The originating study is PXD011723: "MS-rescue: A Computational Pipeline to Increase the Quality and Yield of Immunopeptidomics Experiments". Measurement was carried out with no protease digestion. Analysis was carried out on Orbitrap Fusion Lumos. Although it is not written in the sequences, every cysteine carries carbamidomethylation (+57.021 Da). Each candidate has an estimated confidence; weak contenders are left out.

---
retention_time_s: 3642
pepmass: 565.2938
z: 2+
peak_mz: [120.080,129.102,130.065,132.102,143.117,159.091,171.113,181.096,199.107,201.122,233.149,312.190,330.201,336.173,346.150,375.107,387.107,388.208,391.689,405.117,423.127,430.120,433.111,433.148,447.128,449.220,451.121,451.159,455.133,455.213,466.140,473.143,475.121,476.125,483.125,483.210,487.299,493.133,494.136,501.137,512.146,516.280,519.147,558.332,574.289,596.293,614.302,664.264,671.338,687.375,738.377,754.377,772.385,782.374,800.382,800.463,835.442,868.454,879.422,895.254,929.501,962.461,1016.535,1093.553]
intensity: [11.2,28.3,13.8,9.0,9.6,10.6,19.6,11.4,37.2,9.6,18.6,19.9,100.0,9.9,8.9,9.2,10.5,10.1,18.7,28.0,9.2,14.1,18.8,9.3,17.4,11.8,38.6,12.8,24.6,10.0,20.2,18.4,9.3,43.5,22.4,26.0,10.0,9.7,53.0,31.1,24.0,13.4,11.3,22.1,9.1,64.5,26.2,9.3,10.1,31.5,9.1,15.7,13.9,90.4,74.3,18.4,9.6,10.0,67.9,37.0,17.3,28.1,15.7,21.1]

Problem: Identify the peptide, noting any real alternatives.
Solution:
* EPHHIWPTL - secure

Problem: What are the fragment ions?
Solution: y(1) (132.102), imm(W) (159.091), a(2) (199.107), y(2) (233.149), y(3)-H2O (312.190), y(3) (330.201), b(3)-H2O (346.150), internal HHI (388.208), b(6)-H2O²⁺ (391.689), b(7)²⁺ (449.220), b(4)-H2O (483.210), y(4) (516.280), internal HHIW (574.289), b(5)-H2O (596.293), b(5) (614.302), internal PHHIW (671.338), a(6) (772.385), b(6)-H2O (782.374), b(6) (800.382), b(7)-H2O (879.422)

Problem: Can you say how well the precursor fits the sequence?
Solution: The calculated m/z is 565.2931, so the error is +1.3 ppm.

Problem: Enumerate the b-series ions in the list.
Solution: b5, b6 and b7.

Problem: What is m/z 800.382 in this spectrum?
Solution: The peak at m/z 800.382 belongs to b(6), i.e. the first 6 residues (EPHHIW), charge 1+.